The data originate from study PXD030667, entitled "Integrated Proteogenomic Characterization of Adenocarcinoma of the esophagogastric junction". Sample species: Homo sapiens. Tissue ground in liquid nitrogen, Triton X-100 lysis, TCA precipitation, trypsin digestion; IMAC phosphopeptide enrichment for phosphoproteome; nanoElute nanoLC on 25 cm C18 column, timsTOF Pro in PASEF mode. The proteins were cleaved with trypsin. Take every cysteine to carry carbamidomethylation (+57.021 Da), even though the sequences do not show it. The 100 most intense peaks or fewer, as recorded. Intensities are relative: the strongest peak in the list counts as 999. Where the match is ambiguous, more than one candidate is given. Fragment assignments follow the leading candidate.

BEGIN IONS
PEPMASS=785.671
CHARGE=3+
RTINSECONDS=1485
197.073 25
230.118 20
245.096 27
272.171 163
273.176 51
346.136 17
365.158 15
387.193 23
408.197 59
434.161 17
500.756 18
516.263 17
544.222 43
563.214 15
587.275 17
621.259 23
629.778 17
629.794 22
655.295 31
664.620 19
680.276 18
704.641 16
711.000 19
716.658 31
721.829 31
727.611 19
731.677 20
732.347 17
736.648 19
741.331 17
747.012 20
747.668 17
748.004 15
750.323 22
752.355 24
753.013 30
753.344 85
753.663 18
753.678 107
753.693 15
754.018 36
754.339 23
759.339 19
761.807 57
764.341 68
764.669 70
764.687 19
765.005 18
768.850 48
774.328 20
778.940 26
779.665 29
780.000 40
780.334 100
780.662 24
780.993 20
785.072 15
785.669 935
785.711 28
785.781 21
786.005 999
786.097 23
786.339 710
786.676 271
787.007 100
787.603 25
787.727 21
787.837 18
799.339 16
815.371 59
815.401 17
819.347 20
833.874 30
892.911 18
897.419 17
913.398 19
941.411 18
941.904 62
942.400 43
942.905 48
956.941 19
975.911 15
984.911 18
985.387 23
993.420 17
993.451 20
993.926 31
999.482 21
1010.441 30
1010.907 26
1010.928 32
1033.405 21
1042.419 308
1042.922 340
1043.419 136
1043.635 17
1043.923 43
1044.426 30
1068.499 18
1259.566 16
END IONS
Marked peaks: 272.171 y2; 387.193 y3; 815.401 y7; 408.197 y7²⁺; 999.482 y9; 768.850 y13²⁺; 941.411 y16²⁺; 245.096 b2; 819.347 b14²⁺; 984.911 b17²⁺; 1042.419 b18²⁺; 1068.499 y10-H3PO4; 629.778 b11-H3PO4²⁺; 721.829 b13-H3PO4²⁺; 761.807 b13-H2O²⁺; 975.911 b17-H2O²⁺; 993.451 b18-H3PO4²⁺; 1033.405 b18-H2O²⁺; 753.013 p-H3PO4³⁺; 764.341 p-CH4SO³⁺; 779.665 p-H2O³⁺; 785.669 p³⁺; 544.222 internal PTTED; 273.176 y2 M+1; 764.669 p-CH4SO³⁺ M+1; 765.005 p-CH4SO³⁺ M+2; 780.000 p-H2O³⁺ M+1; 780.334 p-H2O³⁺ M+2; 780.662 p-H2O³⁺ M+3; 786.005 p³⁺ M+1; 786.339 p³⁺ M+2; 786.676 p³⁺ M+3; 1042.922 b18²⁺ M+1; 1043.419 b18²⁺ M+2; 1043.923 b18²⁺ M+3
Putative IDs:
* M[Oxidation]PTQSEEEKLS[Phospho]PSPTTEDPR (high)
* M[Oxidation]PTQSEEEKLSPS[Phospho]PTTEDPR (very low)
PTMs: oxidation on M1 and phosphorylation on S11; Calculated mass: 2353.9985 Da; Matched intensity: 74%; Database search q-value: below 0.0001; From protein: Metastasis-associated protein MTA3 (MTA3, Q9BTC8); Observed mass: 2353.991 Da; Order not shown by the fragments: M1-P2, T3-Q4, S5-E7, E8-S11, P12-S13, T15-E17, P19-R20